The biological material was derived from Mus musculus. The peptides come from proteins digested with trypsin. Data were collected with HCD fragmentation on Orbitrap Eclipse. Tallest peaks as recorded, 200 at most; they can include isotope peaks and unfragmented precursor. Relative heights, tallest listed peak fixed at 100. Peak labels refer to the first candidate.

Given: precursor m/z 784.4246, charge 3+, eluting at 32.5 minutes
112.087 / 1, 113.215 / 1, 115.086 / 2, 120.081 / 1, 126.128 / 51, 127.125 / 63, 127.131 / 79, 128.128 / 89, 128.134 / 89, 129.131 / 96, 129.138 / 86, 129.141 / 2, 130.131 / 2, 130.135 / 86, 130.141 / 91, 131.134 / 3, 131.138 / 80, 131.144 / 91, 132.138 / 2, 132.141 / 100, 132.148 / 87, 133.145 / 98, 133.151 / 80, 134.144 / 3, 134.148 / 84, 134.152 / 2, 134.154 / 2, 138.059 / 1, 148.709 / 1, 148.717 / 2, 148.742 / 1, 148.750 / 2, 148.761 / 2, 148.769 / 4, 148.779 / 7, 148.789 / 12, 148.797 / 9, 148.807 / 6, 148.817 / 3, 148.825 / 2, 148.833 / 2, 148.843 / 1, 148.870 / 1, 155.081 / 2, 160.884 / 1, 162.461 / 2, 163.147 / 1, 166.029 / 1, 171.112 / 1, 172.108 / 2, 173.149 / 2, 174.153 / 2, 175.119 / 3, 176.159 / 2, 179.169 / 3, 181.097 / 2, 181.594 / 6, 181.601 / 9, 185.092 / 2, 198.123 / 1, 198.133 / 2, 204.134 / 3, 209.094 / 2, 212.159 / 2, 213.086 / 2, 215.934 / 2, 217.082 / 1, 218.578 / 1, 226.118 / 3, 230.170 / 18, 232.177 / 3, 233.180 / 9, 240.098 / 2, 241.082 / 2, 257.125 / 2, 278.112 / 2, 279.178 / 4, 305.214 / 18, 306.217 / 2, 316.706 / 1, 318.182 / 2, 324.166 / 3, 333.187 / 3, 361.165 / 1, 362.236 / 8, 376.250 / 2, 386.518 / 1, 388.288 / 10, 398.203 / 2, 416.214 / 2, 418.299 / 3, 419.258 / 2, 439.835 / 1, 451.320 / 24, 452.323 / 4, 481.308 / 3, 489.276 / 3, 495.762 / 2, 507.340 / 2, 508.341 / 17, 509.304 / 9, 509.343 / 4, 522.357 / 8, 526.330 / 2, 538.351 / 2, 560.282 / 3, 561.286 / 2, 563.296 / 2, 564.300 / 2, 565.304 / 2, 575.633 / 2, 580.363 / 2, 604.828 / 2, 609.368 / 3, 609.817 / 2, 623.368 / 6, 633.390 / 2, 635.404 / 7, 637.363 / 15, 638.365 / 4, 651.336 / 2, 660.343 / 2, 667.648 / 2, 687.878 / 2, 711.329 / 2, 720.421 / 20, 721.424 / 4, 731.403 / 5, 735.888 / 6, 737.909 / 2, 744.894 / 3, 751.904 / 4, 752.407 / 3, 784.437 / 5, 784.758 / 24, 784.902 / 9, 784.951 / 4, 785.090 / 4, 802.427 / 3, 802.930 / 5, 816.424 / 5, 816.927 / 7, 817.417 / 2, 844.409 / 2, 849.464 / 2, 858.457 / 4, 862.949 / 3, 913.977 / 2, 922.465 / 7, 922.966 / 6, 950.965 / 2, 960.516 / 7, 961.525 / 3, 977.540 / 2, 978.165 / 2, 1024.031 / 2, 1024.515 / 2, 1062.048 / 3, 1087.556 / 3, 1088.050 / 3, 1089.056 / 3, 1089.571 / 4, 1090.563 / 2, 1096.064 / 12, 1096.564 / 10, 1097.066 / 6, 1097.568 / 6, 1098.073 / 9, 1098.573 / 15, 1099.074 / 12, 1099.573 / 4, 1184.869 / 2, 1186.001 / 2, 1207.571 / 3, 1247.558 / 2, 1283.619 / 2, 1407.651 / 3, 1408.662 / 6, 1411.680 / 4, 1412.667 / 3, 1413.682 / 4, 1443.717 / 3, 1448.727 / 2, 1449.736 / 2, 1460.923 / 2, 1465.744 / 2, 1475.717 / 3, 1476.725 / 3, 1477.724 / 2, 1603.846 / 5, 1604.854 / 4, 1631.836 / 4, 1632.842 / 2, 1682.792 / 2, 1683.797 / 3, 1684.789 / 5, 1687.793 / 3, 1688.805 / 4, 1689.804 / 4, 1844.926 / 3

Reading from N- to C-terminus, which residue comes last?
K (lysine).

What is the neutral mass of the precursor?
A neutral mass of 2350.252 Da follows from (m/z − 1.00728) × 3.

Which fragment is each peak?
imm(R-NH3) = 112.087 | imm(F) = 120.081 | reporter = 126.128 | reporter = 127.125 | reporter = 127.131 | reporter = 128.128 | reporter = 128.134 | reporter = 129.131 | reporter = 129.138 | reporter = 129.141 | reporter = 130.131 | reporter = 130.135 | reporter = 130.141 | reporter = 131.134 | reporter = 131.138 | reporter = 131.144 | reporter = 132.138 | reporter = 132.141 | reporter = 132.148 | reporter = 133.145 | reporter = 133.151 | reporter = 134.144 | reporter = 134.148 | reporter = 134.152 | reporter = 134.154 | whole tag = 305.214 | whole tag isotope = 306.217 | b1 = 362.236 | internal PTAQ = 398.203 | y1 = 451.320 | y1 isotope = 452.323 | a2 = 481.308 | b6^2 = 489.276 | y2 = 508.341 | b2 = 509.304 | y2 isotope = 509.343 | a3 = 609.368 | y3 = 623.368 | b3 = 637.363 | b3 isotope = 638.365 | b10^2 = 687.878 | y4 = 720.421 | y4 isotope = 721.424 | b11^2 = 751.904 | b11^2 isotope = 752.407 | b12^2 = 816.424 | b12^2 isotope = 816.927 | y5 = 849.464 | b14^2 = 922.465 | b14^2 isotope = 922.966 | b6-NH3 = 960.516 | b6-NH3 isotope = 961.525 | b6 = 977.540 | a12 = 1603.846 | a12 isotope = 1604.854 | b12 = 1631.836 | b12 isotope = 1632.842

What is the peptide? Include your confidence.
[+304.2071]-GFQPSRPTAQQEPDGK[+304.2071]
Confidence: 99%
Alternative assignments: none

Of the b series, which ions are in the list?
b1, b2, b3, b6, b10, b11, b12 and b14.

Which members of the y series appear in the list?
y1, y2, y3, y4 and y5.